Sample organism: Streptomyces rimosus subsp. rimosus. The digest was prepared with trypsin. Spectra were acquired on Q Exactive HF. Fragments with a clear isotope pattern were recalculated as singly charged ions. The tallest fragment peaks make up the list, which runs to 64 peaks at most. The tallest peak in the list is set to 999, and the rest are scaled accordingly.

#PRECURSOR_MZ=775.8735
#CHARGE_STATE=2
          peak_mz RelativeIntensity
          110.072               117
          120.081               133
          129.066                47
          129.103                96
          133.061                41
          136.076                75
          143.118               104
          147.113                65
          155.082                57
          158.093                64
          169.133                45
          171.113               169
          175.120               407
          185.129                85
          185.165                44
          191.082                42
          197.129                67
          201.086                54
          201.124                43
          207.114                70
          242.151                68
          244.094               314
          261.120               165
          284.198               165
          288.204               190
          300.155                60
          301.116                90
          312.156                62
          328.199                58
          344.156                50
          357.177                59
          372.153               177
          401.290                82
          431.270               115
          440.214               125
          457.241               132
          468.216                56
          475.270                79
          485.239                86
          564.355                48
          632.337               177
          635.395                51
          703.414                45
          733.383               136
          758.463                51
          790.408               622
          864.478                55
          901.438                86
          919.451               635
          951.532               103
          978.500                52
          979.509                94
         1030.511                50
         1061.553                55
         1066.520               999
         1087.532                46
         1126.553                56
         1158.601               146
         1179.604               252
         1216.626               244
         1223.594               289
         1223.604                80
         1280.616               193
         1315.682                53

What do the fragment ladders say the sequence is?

Precursor (2+) at m/z 775.8735: neutral mass 1549.732 Da.

y ions read from the C-terminal end; the starting point is water plus a proton (19.018):
y1 175.120: +156.102 = R
y2 288.204: +113.084 = L/I
y? 632.337: +344.133 = a gap (residues unknown)
y? 733.383: +101.046 = T
y? 790.408: +57.025 = G
y? 919.451: +129.043 = E
y? 1066.520: +147.069 = F
y? 1179.604: +113.084 = L/I
Last y ion to MH+: 371.14 = a gap (residues unknown)

Reading the b ions from the N-terminus, with a proton (1.007) as the start:
b? 129.066: +128.059 = possibly Q, or A + G
b? 244.094: +115.028 = D
b? 372.153: +128.059 = Q
b? 485.239: +113.086 = L/I

Together the steps give [128.059]DQLFEGT[344.133]LR, with each open stretch written as its mass. L stands for leucine or isoleucine, which have the same mass.

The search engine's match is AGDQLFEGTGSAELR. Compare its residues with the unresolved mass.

128.059 Da is AG, whose residues add up to 128.059.
344.133 Da is GSAE, whose residues add up to 344.133.
Total: 1549.737 Da calculated, 1549.732 Da from the precursor.

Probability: 0.99
Annotated peaks: 120.081 (imm F), 129.066 (b2), 158.093 (y1-NH3), 175.120 (y1), 201.086 (int AE), 242.151 (int QL), 244.094 (b3), 288.204 (y2), 301.116 (int GDQ), 344.156 (a4), 357.177 (int DQL), 372.153 (b4), 457.241 (a5), 485.239 (b5), 632.337 (y6), 733.383 (y7), 790.408 (y8), 901.438 (y9-H2O), 919.451 (y9), 1066.520 (y10), 1179.604 (y11)